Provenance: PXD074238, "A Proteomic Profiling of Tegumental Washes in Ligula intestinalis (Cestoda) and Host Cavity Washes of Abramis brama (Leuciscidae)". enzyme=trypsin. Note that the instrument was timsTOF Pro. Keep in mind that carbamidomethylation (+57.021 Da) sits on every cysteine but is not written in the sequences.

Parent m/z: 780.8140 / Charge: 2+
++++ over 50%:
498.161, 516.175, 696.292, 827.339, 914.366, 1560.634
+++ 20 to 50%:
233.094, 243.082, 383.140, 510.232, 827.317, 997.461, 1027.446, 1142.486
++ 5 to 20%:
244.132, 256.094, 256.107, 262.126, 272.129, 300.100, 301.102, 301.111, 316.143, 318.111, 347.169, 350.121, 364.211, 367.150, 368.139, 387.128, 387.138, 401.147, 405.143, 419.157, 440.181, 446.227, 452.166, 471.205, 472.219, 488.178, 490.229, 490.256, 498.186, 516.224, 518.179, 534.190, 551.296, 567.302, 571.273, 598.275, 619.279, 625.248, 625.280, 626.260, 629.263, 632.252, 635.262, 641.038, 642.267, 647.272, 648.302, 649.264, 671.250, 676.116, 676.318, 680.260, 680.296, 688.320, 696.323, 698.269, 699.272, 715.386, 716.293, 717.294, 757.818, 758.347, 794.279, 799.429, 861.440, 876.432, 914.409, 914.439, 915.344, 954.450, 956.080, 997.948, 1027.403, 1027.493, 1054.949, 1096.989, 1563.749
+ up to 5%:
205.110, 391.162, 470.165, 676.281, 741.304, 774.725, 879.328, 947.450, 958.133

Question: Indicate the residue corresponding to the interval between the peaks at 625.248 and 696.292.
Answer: The distance between the peaks is 71.044, which fits the residue mass of alanine (A), 71.037.

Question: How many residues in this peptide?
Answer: It contains 14 residues.

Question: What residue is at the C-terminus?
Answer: Arginine (R).

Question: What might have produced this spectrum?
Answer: EMGTDLSMADYDGR (99%)

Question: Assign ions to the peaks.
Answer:
ion	m/z
a2	233.094
b2-H2O	243.082
b3-H2O	300.100
b3	318.111
y3	347.169
a4	391.162
b4-H2O	401.147
internal-MGTD	405.143
b4	419.157
y4	510.232
b5-H2O	516.175
b5	534.190
a6	619.279
y5	625.248
b6-H2O	629.263
y12-NH3(2+)	642.267
b6	647.272
y6	696.292
y13(2+)	716.293
y7	827.339
y8	914.366
y9	1027.446
y10	1142.486
p	1560.634

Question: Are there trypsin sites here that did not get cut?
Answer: Missed cleavages: none.